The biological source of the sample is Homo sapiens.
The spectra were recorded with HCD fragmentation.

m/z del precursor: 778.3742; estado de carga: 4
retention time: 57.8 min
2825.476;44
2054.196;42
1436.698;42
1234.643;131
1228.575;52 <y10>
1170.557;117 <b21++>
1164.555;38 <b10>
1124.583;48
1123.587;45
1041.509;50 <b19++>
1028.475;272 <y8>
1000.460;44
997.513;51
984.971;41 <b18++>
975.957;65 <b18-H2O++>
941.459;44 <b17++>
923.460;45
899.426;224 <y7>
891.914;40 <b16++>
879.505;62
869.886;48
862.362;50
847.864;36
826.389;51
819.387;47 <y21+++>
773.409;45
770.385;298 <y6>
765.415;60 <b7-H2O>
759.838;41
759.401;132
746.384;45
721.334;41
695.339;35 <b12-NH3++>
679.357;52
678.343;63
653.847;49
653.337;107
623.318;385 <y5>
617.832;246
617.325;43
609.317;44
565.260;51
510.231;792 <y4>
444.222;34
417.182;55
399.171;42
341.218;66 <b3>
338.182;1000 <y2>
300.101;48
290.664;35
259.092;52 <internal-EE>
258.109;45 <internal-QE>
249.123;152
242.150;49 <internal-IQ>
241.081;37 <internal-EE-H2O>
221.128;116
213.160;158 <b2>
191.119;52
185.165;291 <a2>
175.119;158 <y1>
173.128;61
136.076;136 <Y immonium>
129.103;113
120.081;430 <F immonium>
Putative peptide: VIQEALEEHDKNGDGFVSLEEFLGDYR selected as M+1
Assignment confidence: highly likely, 90%
PTMs: none; Elemental formula: C137H205N35O48; Monoisotopic mass: 3108.4676 Da; Share of listed intensity explained: 67%; Backbone bonds with an ion: 14 of 26; From protein: Reticulocalbin-2 (RCN2, Q14257); Protein positions: 190-216; Measured neutral mass: 3109.468 Da (M+1 peak); Order taken from the database: V1-I2, E4-L6, E7-D10, K11-F16, G24-D25